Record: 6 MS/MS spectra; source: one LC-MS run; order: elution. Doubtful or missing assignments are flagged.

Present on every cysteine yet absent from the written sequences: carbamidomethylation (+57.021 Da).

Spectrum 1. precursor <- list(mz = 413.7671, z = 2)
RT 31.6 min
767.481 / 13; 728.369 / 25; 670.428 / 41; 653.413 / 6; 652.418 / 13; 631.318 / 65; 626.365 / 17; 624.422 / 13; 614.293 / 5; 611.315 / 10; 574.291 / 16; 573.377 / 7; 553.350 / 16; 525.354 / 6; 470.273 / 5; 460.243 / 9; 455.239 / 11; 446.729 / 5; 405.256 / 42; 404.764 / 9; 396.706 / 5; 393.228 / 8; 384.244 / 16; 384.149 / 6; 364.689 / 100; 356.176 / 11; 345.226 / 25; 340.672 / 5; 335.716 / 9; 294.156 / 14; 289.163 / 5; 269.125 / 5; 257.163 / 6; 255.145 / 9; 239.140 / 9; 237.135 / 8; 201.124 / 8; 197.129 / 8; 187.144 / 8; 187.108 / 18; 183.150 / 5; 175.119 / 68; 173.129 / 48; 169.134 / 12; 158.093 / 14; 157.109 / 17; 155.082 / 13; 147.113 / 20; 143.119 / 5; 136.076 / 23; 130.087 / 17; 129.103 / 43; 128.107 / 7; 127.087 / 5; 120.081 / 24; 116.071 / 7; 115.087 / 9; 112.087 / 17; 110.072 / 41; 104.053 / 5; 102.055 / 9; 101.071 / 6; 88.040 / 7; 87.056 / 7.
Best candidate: RPLSVVR
Chance of being right: 0.60
Fragment annotation:
175.12: y1
405.26: parent-NH3++
670.43: y6
157.11: y1-H2O
112.09: R-NH3 immonium
553.35: b5
158.09: y1-NH3
624.42: a6
652.42: b6
335.72: y6++
404.76: parent-H2O++
237.14: b2-NH3
573.38: y5
257.16: y2-NH3
525.35: a5

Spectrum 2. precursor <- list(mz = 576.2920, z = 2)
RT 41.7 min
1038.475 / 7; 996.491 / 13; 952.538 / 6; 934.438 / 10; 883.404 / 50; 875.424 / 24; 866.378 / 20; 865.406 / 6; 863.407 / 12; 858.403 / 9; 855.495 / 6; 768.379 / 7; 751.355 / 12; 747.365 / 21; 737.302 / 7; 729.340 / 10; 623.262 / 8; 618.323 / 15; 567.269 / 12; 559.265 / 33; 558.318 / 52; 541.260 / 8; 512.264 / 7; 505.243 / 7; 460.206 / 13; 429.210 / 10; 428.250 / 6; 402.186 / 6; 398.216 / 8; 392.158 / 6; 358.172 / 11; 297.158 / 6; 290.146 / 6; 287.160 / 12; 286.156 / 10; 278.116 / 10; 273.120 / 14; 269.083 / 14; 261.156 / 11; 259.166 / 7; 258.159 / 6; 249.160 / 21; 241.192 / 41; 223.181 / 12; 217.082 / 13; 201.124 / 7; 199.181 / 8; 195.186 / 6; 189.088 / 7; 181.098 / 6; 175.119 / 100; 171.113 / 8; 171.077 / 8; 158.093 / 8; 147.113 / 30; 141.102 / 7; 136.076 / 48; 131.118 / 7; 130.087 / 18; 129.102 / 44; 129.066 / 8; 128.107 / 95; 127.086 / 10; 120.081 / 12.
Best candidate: LYQESLNER
Chance of being right: 0.90
Precursor mass error: +6.6 ppm
Matched intensity: 25%
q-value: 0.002
Protein: RNA helicase (100101216, A5JPM0)
Order not shown by the fragments: L1-Y2, S5-E8
Fragment annotation:
175.12: y1
136.08: Y immonium
875.42: y7
249.16: a2
747.37: y6
618.32: y5
286.16: y2-H2O
429.21: y7-H2O++
858.40: y7-NH3
158.09: y1-NH3

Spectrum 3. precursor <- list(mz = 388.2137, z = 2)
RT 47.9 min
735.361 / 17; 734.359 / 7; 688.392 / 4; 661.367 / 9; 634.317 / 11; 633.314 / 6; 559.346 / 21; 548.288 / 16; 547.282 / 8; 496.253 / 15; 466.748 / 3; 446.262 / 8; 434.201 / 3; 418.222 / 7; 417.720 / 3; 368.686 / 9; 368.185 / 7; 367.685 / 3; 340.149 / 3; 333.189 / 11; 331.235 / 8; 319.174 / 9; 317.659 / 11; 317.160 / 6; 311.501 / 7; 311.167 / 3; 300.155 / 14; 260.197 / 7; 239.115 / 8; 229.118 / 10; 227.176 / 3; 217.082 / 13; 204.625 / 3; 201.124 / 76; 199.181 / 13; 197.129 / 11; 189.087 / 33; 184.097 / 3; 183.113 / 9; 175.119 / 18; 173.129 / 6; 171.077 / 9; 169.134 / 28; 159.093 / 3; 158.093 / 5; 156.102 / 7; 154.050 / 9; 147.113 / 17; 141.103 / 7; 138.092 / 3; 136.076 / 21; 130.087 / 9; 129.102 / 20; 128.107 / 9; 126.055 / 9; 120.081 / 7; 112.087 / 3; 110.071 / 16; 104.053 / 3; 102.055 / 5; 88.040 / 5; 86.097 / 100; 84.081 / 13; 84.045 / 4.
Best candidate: SELDALK
Chance of being right: 0.95
Precursor mass error: +0.7 ppm
Matched intensity: 37%
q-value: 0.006
Order not shown by the fragments: none
Fragment annotation:
86.10: L/I immonium
189.09: a2
559.35: y5
129.10: y1-H2O
147.11: y1
300.16: int LDA
84.08: K-NH3 immonium
217.08: b2
130.09: y1-NH3
446.26: y4
331.24: y3
260.20: y2
102.06: E immonium
88.04: D immonium
84.05: E-H2O immonium
688.39: y6
Probably co-isolated: DLPVTHYSAR (3+), giving y1 175.12, b2 229.12, y3 333.19, y4 496.25, y5 633.31, y6 734.36

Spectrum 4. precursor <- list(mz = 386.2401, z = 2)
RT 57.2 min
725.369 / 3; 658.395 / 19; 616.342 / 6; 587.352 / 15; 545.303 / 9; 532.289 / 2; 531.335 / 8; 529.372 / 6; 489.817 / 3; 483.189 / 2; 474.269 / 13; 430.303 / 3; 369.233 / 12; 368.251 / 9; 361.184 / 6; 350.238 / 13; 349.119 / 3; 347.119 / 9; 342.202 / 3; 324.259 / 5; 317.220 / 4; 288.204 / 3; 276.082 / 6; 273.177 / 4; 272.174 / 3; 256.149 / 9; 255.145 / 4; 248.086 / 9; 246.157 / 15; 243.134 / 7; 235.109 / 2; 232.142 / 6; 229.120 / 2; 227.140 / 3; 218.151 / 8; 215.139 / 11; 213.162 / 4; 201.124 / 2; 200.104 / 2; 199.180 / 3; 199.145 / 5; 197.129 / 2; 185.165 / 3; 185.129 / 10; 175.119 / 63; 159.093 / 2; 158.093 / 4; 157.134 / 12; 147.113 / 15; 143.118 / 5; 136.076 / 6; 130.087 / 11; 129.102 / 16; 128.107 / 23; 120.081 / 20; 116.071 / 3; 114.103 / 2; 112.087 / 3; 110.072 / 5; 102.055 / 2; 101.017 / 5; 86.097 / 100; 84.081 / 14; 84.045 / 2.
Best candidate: IALEGLR
Chance of being right: 0.45
Close rivals: IAILEGR [0.30]
The evidence is split between these peptides.
Fragment annotation (first sequence):
86.10: L/I immonium
175.12: y1
658.40: y6
587.35: y5
474.27: y4
157.13: a2
215.14: int LE-CO
185.13: b2
243.13: int LE
158.09: y1-NH3
112.09: R-NH3 immonium
288.20: y2
84.05: E-H2O immonium
102.06: E immonium

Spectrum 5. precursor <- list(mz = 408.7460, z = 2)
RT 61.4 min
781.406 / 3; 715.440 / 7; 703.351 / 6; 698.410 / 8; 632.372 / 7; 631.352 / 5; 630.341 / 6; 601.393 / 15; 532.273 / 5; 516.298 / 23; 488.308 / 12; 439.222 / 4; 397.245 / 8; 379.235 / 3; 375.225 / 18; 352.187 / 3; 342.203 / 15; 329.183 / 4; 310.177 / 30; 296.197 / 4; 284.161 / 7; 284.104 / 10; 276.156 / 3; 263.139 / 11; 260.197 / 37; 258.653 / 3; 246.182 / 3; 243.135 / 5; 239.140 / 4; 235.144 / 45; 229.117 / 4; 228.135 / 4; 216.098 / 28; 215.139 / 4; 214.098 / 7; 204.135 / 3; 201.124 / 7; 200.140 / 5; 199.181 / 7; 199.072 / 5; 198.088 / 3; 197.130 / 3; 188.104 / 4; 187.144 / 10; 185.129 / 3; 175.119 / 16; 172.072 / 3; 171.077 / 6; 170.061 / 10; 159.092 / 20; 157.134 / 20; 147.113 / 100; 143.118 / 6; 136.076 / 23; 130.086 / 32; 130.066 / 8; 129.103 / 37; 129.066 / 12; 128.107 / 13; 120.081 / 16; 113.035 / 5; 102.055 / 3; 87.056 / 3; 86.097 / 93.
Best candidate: TNLIDIK
Chance of being right: 0.95
Precursor mass error: +2.7 ppm
Matched intensity: 53%
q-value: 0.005
Order not shown by the fragments: none
Fragment annotation:
147.11: y1
86.10: L/I immonium
260.20: y2
129.10: y1-H2O
130.09: y1-NH3
216.10: b2
375.23: y3
342.20: int LID
601.39: y5
488.31: y4
698.41: y6-NH3
201.12: int ID-CO
715.44: y6
199.07: b2-NH3
200.14: int NL-CO
329.18: b3
228.14: int NL
229.12: int ID
188.10: a2
87.06: N immonium
198.09: b2-H2O

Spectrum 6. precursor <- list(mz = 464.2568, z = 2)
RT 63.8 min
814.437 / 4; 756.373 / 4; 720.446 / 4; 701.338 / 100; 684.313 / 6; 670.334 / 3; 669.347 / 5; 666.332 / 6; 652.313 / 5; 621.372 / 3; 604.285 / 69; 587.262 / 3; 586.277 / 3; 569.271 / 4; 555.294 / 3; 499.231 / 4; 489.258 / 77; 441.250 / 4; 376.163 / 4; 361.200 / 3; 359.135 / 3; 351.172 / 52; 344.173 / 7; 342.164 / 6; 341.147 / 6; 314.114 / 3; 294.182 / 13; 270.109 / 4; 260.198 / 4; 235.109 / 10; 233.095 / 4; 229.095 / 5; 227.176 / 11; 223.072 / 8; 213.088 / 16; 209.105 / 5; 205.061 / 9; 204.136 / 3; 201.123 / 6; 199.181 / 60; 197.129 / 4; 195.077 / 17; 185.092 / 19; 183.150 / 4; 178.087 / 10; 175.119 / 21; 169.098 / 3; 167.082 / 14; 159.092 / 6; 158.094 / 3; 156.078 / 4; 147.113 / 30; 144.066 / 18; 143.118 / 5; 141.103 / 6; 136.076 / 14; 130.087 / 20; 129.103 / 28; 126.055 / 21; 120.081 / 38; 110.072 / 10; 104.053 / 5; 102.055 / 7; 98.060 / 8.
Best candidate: ILPDGAWR
Chance of being right: 0.85
Precursor mass error: +1.8 ppm
Matched intensity: 55%
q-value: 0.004
Protein: Uncharacterized protein (A0A8R1WMT9)
Order not shown by the fragments: G5-A6
Fragment annotation:
701.34: y6
489.26: y4
604.29: y5
199.18: a2
351.17: y6++
175.12: y1
185.09: int PD-CO
213.09: int PD
227.18: b2
344.17: y2-NH3
684.31: y6-NH3
341.15: int PDGA
159.09: W immonium
342.16: y6-H2O++
270.11: int PDG
586.28: y5-H2O
361.20: y2
587.26: y5-NH3
158.09: y1-NH3

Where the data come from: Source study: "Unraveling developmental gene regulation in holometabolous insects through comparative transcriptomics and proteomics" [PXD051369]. Origin (species): Bombyx mori. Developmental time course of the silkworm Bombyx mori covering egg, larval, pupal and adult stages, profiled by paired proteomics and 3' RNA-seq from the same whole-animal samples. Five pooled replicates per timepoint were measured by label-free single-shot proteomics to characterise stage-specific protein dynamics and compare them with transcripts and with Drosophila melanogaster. Conditions of this sample: material: whole animal; time: pupa, day 3 post-pupation; stage: pupa. The digestion used trypsin. Which instrument and fragmentation? Orbitrap Exploris 480 and HCD.